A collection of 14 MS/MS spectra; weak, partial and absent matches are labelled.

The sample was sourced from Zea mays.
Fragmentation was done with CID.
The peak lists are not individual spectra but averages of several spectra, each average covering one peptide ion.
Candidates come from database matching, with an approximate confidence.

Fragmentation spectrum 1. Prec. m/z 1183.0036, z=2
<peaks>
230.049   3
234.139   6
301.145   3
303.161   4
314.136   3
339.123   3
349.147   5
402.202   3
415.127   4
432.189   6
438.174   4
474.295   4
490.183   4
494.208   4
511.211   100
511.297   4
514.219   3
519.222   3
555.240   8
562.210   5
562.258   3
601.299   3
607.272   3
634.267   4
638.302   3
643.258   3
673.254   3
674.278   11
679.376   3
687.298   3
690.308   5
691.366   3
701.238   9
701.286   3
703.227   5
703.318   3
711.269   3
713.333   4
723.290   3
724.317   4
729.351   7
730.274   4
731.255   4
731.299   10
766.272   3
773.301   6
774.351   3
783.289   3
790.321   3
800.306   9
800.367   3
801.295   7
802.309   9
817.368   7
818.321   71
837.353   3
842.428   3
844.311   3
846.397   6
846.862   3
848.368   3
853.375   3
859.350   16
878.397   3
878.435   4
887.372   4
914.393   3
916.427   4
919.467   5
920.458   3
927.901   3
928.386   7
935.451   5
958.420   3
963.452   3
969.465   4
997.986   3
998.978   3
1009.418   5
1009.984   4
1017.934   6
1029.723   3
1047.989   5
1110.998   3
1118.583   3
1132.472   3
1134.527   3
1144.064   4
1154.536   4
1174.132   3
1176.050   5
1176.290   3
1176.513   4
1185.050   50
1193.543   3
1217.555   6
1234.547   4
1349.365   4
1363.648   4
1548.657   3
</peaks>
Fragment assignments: 511.211 is y(4) | 674.278 is y(5) +Y | 731.299 is y(6) +G | 859.350 is y(7) +Q | 958.420 is y(8) +V | 1234.547 is y(10) +FE | 490.183 is b(5) | 818.321 is b(8) +NDV | 701.238 is b(7)-H2O | 800.306 is b(8)-H2O | 801.295 is b(8)-NH3 | 790.321 is a(8) | 349.147 is internal-QGY
Peptide call: MDATANDVPSEFEVQGYPTMY (confidence 90%)

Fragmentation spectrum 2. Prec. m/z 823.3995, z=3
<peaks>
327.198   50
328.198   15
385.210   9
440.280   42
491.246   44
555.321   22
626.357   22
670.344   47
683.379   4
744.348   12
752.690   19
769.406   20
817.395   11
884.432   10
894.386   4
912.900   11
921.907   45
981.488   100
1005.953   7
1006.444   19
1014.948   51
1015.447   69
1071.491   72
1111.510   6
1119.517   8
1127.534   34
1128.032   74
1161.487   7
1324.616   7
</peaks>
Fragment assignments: 555.321 is y(5) | 670.344 is y(6) +N[Deamidated] | 769.406 is y(7) +V | 385.210 is y(7)^2+ | 884.432 is y(8) +D | 981.488 is y(9) +P | 491.246 is y(9)^2+ | 921.907 is y(17)^2+ | 1014.948 is y(18)^2+ +W | 1071.491 is y(19)^2+ +I | 1128.032 is y(20)^2+ +I | 327.198 is b(3) +NVI | 440.280 is b(4) +I | 626.357 is b(5) +W | 683.379 is b(6) +G | 1324.616 is b(12) | 744.348 is b(13)^2+ +Y | 1127.534 is y(10)-NH3 | 912.900 is y(17)-H2O^2+ | 1005.953 is y(18)-H2O^2+ | 1006.444 is y(18)-NH3^2+ | 1119.517 is y(20)-NH3^2+ | 817.395 is precursor-H2O^3+ | 328.198 is b(3) 13C | 1015.447 is y(18)^2+ 13C
Peptide call: NVIIWGN[Deamidated]HSSSQYPDVN[Deamidated]HATVK (confidence 80%); else NVIIWGNHSSSQ[Deamidated]YPDVN[Deamidated]HATVK (confidence 20%)
Localization is not certain.

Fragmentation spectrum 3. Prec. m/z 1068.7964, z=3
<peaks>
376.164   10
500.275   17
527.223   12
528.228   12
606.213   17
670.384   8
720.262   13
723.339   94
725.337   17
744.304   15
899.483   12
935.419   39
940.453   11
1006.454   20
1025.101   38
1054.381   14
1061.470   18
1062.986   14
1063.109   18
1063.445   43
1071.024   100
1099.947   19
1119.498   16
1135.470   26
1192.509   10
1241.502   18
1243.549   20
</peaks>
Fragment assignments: 527.223 is y(4) | 723.339 is y(6) +PV | 935.419 is y(8) +PD | 1006.454 is y(9) +A | 1061.470 is y(19)^2+ | 1192.509 is y(21)^2+ +FD | 1025.101 is y(27)^3+ | 376.164 is b(3) +MPF | 606.213 is b(5) +DD | 720.262 is b(6) +N | 1099.947 is b(19)^2+ | 1135.470 is b(20)^2+ +A | 1241.502 is b(22)^2+ +PD | 1063.109 is precursor-NH3^3+ | 1063.445 is precursor-NH3^3+ 13C
Peptide call: MPFDDNTFDAVYAIEATC[Carbamidomethyl]HAPDPVGC[Carbamidomethyl]YK (confidence 90%)

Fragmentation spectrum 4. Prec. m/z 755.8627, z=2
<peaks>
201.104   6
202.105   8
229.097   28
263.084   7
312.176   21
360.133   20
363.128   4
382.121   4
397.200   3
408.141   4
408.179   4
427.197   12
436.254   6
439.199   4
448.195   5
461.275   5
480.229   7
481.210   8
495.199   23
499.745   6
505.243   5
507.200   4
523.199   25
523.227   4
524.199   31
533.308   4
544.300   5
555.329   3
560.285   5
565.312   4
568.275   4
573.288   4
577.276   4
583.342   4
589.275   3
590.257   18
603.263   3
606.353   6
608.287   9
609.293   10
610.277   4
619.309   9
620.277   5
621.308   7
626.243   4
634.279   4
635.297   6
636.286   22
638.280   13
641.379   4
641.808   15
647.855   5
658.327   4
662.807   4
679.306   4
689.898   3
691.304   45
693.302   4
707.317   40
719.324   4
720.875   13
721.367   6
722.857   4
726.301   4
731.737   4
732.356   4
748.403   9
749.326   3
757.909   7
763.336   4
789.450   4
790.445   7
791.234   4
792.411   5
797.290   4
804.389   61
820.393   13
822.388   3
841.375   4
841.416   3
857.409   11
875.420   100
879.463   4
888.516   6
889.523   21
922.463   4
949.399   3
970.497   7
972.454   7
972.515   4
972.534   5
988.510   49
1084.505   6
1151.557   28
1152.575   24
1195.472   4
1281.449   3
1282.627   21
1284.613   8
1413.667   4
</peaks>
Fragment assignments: 312.176 is y(2) +HR | 427.197 is y(3) +D | 590.257 is y(4) +Y | 691.304 is y(5) +T | 804.389 is y(6) +L | 875.420 is y(7) +A | 988.510 is y(8) +L | 568.275 is y(9)^2+ +F | 1282.627 is y(10) +M[Oxidation] | 641.808 is y(10)^2+ | 1413.667 is y(11) +M | 229.097 is b(2) +PM | 523.199 is b(4) +M[Oxidation]F | 636.286 is b(5) +L | 707.317 is b(6) +A | 820.393 is b(7) +L | 1084.505 is b(9) +TY | 857.409 is y(7)-H2O | 970.497 is y(8)-H2O | 201.104 is a(2) | 495.199 is a(4) | 608.287 is a(5) | 792.411 is a(7)
Peptide call: PMM[Oxidation]FLALTYDHR (confidence 99%)

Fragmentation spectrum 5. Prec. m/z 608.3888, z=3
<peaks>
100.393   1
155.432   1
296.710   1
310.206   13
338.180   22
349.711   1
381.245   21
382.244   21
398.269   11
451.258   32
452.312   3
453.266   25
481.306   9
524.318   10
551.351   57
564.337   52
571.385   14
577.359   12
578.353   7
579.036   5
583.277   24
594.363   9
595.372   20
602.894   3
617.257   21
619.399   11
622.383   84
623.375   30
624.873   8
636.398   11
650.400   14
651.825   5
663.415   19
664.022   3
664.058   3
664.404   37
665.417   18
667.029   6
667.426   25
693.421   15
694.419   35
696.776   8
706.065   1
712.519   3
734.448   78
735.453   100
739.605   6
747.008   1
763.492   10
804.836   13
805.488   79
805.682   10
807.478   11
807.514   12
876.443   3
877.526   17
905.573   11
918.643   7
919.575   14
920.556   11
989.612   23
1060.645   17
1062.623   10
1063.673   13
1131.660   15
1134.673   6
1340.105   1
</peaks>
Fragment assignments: 338.180 is y(2) +YR | 451.258 is y(3) +L | 564.337 is y(4) +L | 663.415 is y(5) +V | 734.448 is y(6) +A | 805.488 is y(7) +A | 989.612 is y(9) +AL | 1060.645 is y(10) +A | 1131.660 is y(11) +A | 310.206 is b(3) +LVP | 763.492 is b(8) | 905.573 is b(10) +AA | 381.245 is internal-PVLA | 551.351 is internal-PVLAVA
Peptide call: LVPVLAVAAALAAVLLYR (confidence 99%)

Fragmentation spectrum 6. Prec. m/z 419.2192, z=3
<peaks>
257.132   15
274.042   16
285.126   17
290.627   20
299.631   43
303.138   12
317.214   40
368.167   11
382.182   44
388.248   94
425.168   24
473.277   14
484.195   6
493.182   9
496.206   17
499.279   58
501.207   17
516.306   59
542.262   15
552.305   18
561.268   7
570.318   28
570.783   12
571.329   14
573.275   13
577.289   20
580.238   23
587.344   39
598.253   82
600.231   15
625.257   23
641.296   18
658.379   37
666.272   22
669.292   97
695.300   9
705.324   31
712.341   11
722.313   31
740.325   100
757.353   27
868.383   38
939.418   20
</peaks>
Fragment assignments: 317.214 is y(3) +LGK | 388.248 is y(4) +A | 516.306 is y(5) +Q | 587.344 is y(6) +A | 658.379 is y(7) +A | 382.182 is b(3) +PFH | 598.253 is b(5) +TD | 299.631 is b(5)^2+ | 669.292 is b(6) +A | 740.325 is b(7) +A | 868.383 is b(8) +Q | 939.418 is b(9) +A | 499.279 is y(5)-NH3 | 570.318 is y(6)-NH3 | 570.783 is y(11)-H2O^2+ | 580.238 is b(5)-H2O | 290.627 is b(5)-H2O^2+ | 722.313 is b(7)-H2O | 641.296 is a(6) | 712.341 is a(7) | 257.132 is internal-FH-CO | 285.126 is internal-FH | 425.168 is internal-HTDA | 501.207 is internal-FHTD | 571.329 is y(6)-NH3 13C
Peptide call: PFHTDAAQALGK (confidence 99%)

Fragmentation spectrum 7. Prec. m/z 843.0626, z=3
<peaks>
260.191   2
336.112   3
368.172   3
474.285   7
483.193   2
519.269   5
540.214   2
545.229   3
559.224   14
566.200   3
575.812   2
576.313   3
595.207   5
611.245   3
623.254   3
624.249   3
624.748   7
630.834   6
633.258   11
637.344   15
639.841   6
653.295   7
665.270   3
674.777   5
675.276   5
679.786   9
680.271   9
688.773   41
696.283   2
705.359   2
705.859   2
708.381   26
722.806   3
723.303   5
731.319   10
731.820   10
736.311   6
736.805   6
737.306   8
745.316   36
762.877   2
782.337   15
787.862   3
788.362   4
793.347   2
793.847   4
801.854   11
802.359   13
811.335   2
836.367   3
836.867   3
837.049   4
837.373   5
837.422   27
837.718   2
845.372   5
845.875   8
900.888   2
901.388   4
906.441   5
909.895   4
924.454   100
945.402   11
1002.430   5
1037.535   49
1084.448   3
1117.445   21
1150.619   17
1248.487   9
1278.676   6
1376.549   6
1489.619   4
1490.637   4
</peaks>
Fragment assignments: 260.191 is y(2) +LK | 474.285 is y(4) +DV | 637.344 is y(5) +Y | 708.381 is y(6) +A | 837.422 is y(7) +E | 924.454 is y(8) +S | 1037.535 is y(9) +I | 519.269 is y(9)^2+ | 1150.619 is y(10) +L | 575.812 is y(10)^2+ | 705.859 is y(12)^2+ +MQ[Deamidated] | 368.172 is b(3) +MVH | 483.193 is b(4) +N[Deamidated] | 540.214 is b(5) +G | 653.295 is b(6) +I | 782.337 is b(7) +E | 945.402 is b(8) +Y | 1002.430 is b(9) +G | 1117.445 is b(10) +D | 559.224 is b(10)^2+ | 1248.487 is b(11) +M | 624.748 is b(11)^2+ | 802.359 is b(14)^2+ +Q[Deamidated]LI | 845.875 is b(15)^2+ +S | 906.441 is y(8)-H2O | 680.271 is b(12)-H2O^2+ | 736.805 is b(13)-H2O^2+ | 737.306 is b(13)-NH3^2+ | 793.347 is b(14)-H2O^2+ | 793.847 is b(14)-NH3^2+ | 836.867 is b(15)-H2O^2+ | 901.388 is b(16)-H2O^2+ | 837.049 is precursor-H2O^3+ | 837.373 is precursor-NH3^3+ | 336.112 is internal-YGD | 576.313 is y(10)^2+ 13C | 837.718 is precursor-NH3^3+ 13C
Peptide call: MVHN[Deamidated]GIEYGDMQ[Deamidated]LISEAYDVLK (confidence 99%)

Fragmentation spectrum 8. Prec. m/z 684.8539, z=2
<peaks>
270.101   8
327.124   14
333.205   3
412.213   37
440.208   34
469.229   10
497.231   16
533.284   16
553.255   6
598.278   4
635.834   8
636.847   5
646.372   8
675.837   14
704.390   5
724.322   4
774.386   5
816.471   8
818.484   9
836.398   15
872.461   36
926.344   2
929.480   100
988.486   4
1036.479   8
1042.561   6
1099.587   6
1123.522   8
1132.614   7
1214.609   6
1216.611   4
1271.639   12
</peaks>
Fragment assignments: 333.205 is y(3) +SVK | 533.284 is y(5) +AE | 646.372 is y(6) +I | 872.461 is y(8) +PE | 929.480 is y(9) +G | 1042.561 is y(10) +I | 1099.587 is y(11) +G | 1214.609 is y(12) +D | 1271.639 is y(13) +G | 270.101 is b(3) +PGD | 327.124 is b(4) +G | 440.208 is b(5) +I | 497.231 is b(6) +G | 836.398 is b(9) +PEI | 1036.479 is b(11) +AE | 1123.522 is b(12) +S | 412.213 is a(5) | 469.229 is a(6) | 675.837 is precursor-H2O^2+
Peptide call: PGDGIGPEIAESVK (confidence 99%)

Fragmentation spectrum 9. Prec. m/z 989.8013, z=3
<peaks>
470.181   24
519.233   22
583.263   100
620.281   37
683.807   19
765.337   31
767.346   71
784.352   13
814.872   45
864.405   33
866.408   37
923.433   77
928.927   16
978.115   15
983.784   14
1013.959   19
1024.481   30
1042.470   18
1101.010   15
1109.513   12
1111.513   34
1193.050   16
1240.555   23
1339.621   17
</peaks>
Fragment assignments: 519.233 is y(4) | 620.281 is y(5) +T | 767.346 is y(6) +F | 1024.481 is y(9) +TGV | 1111.513 is y(10) +S | 1240.555 is y(11) +E | 1339.621 is y(12) +V | 1193.050 is y(22)^2+ | 470.181 is b(4) | 583.263 is b(5) +I | 1109.513 is b(10) | 983.784 is precursor-H2O^3+
Peptide call: NPEEIPWGSVGAEYVVESTGVFTDQEK (confidence 90%)

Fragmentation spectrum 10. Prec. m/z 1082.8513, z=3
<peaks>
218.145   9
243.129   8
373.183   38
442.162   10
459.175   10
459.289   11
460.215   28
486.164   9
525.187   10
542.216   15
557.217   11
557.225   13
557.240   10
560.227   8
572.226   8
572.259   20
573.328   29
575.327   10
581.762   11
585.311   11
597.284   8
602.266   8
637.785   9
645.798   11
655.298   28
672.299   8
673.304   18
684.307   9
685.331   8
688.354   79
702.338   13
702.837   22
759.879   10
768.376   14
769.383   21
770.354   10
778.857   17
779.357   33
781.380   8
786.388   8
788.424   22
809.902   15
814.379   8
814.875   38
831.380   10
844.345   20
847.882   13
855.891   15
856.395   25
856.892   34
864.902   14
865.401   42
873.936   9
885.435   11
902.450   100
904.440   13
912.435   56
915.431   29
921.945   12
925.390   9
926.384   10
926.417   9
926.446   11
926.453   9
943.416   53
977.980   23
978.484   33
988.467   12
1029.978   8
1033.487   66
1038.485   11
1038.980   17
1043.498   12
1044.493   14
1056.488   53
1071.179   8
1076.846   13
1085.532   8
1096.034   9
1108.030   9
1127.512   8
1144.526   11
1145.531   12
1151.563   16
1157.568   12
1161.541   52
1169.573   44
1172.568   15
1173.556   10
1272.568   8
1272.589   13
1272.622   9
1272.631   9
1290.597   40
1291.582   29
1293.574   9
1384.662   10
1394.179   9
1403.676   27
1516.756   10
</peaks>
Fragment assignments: 218.145 is y(2) +AK | 459.289 is y(4) +QI | 573.328 is y(5) +N | 688.354 is y(6) +D | 902.450 is y(8) +DV | 1033.487 is y(9) +M | 581.762 is y(10)^2+ +Q[Deamidated] | 1291.582 is y(11) +E | 702.837 is y(12)^2+ +L | 809.902 is y(14)^2+ +TI | 873.936 is y(16)^2+ +GA | 1096.034 is y(20)^2+ | 1394.179 is y(26)^2+ | 373.183 is b(3) +MLQ | 460.215 is b(4) +S | 672.299 is b(6) +PD | 844.345 is b(8) +GD | 943.416 is b(9) +V | 1056.488 is b(10) +I | 1169.573 is b(11) +I | 885.435 is y(8)-NH3 | 1144.526 is y(10)-H2O | 1145.531 is y(10)-NH3 | 637.785 is y(11)-NH3^2+ | 864.902 is y(16)-H2O^2+ | 865.401 is y(16)-NH3^2+ | 925.390 is b(9)-H2O | 926.384 is b(9)-NH3 | 1038.485 is b(10)-H2O | 1151.563 is b(11)-H2O | 1076.846 is precursor-H2O^3+ | 243.129 is internal-LE | 597.284 is internal-PDGDVI
Peptide call: MLQSPDGDVIITN[Deamidated]DGATILEQ[Deamidated]MDVDNQIAK (confidence 99%)

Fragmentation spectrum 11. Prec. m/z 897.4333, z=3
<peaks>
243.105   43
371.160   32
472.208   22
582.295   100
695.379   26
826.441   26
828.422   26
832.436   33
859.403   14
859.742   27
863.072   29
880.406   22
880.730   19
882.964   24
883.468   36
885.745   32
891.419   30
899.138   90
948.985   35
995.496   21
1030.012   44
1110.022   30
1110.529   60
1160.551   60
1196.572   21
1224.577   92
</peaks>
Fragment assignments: 582.295 is y(4) | 695.379 is y(5) +I | 832.436 is y(6) +H | 995.496 is y(7) +Y | 882.964 is y(14)^2+ | 1030.012 is y(16)^2+ +YM | 1110.022 is y(17)^2+ +C[Carbamidomethyl] | 1160.551 is y(18)^2+ +T | 1224.577 is y(20)^2+ +GA | 859.403 is y(21)^3+ +Q | 243.105 is b(2) +NQ | 371.160 is b(4) +GA | 472.208 is b(5) +T | 891.419 is precursor-H2O^3+ | 859.742 is y(21)^3+ 13C | 883.468 is y(14)^2+ 13C | 1110.529 is y(17)^2+ 13C
Peptide call: NQGATC[Carbamidomethyl]YMNSLLQTLYHIPYFR (confidence 90%)

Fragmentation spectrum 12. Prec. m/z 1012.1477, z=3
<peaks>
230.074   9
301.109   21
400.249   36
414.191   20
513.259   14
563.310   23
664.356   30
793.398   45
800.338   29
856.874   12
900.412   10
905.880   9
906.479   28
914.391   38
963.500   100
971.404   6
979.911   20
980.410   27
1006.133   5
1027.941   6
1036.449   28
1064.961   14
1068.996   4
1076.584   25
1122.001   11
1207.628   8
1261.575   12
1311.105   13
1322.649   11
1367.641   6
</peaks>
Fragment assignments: 400.249 is y(4) | 563.310 is y(5) +Y | 664.356 is y(6) +T | 793.398 is y(7) +E | 906.479 is y(8) +L | 963.500 is y(9) +G | 1076.584 is y(10) +L | 1207.628 is y(11) +M | 1322.649 is y(12) +D | 1261.575 is y(22)^2+ | 1311.105 is y(23)^2+ +V | 1367.641 is y(24)^2+ +I | 230.074 is b(2) +N[Deamidated]N | 301.109 is b(3) +A | 414.191 is b(4) +I | 513.259 is b(5) +V | 900.412 is b(8) +C[Carbamidomethyl]NI | 800.338 is b(14)^2+ | 856.874 is b(15)^2+ +I | 914.391 is b(16)^2+ +D | 979.911 is b(17)^2+ +M | 1036.449 is b(18)^2+ +L | 1064.961 is b(19)^2+ +G | 905.880 is b(16)-NH3^2+ | 971.404 is b(17)-NH3^2+ | 1027.941 is b(18)-NH3^2+ | 1006.133 is precursor-H2O^3+ | 980.410 is b(17)^2+ 13C
Peptide call: N[Deamidated]NAIVC[Carbamidomethyl]NIGHFDNEIDMLGLETYPGVK (confidence 60%); else NN[Deamidated]AIVC[Carbamidomethyl]NIGHFDNEIDMLGLETYPGVK (confidence 40%)
Localization is not certain.

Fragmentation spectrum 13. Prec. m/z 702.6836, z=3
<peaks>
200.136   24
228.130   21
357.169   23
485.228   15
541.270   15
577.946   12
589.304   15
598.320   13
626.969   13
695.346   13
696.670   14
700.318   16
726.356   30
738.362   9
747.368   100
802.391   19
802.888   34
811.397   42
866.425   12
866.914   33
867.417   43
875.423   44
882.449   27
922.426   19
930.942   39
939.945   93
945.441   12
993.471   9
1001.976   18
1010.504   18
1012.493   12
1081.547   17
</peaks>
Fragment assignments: 589.304 is y(5) | 726.356 is y(6) +H | 882.449 is y(8) +GV | 1010.504 is y(9) +Q | 1081.547 is y(10) +A | 541.270 is y(10)^2+ | 747.368 is y(14)^2+ | 811.397 is y(15)^2+ +Q | 875.423 is y(16)^2+ +Q | 939.945 is y(17)^2+ +E | 626.969 is y(17)^3+ | 228.130 is b(2) +NI | 357.169 is b(3) +E | 485.228 is b(4) +Q | 700.318 is b(6) +QS | 993.471 is y(9)-NH3 | 695.346 is y(13)-NH3^2+ | 738.362 is y(14)-H2O^2+ | 802.391 is y(15)-H2O^2+ | 802.888 is y(15)-NH3^2+ | 866.425 is y(16)-H2O^2+ | 866.914 is y(16)-NH3^2+ | 930.942 is y(17)-H2O^2+ | 200.136 is a(2) | 696.670 is precursor-H2O^3+ | 867.417 is y(16)-NH3^2+ 13C
Peptide call: NIEQQSPDIAQGVHGHFTK (confidence 99%)

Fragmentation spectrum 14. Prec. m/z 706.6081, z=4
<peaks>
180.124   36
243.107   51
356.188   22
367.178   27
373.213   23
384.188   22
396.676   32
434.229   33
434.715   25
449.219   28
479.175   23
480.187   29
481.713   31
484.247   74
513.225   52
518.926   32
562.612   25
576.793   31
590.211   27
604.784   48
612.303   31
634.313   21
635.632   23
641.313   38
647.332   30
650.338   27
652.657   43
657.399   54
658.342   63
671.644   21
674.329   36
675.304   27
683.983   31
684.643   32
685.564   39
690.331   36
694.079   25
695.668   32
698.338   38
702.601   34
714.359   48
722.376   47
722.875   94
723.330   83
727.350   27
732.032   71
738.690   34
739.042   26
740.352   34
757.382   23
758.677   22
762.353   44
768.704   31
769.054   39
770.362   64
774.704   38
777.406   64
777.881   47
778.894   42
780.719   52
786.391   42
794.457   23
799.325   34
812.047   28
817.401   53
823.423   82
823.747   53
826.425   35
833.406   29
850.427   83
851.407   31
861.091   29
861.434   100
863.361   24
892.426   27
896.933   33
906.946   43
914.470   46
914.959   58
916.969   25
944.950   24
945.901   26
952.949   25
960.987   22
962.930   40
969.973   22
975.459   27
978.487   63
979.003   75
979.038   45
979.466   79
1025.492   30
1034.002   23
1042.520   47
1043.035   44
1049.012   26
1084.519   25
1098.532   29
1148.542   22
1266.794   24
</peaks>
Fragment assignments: 657.399 is y(5) | 794.457 is y(6) +H | 658.342 is y(10)^2+ | 722.376 is y(11)^2+ +Q | 786.391 is y(12)^2+ +Q | 850.427 is y(13)^2+ +Q | 914.470 is y(14)^2+ +Q | 978.487 is y(15)^2+ +Q | 652.657 is y(15)^3+ | 1042.520 is y(16)^2+ +Q | 780.719 is y(18)^3+ +QQ | 861.091 is y(20)^3+ +LQ | 243.107 is b(2) +NQ | 356.188 is b(3) +L | 484.247 is b(4) +Q | 612.303 is b(5) +Q | 740.352 is b(6) +Q | 777.881 is y(12)-NH3^2+ | 969.973 is y(15)-NH3^2+ | 1034.002 is y(16)-NH3^2+ | 723.330 is b(6)-NH3 | 851.407 is b(7)-NH3 | 979.466 is b(8)-NH3 | 914.959 is y(14)^2+ 13C | 979.003 is y(15)^2+ 13C | 1043.035 is y(16)^2+ 13C
Peptide call: NQLQQQQQQQQQQQHQHQQLLR (confidence 99%)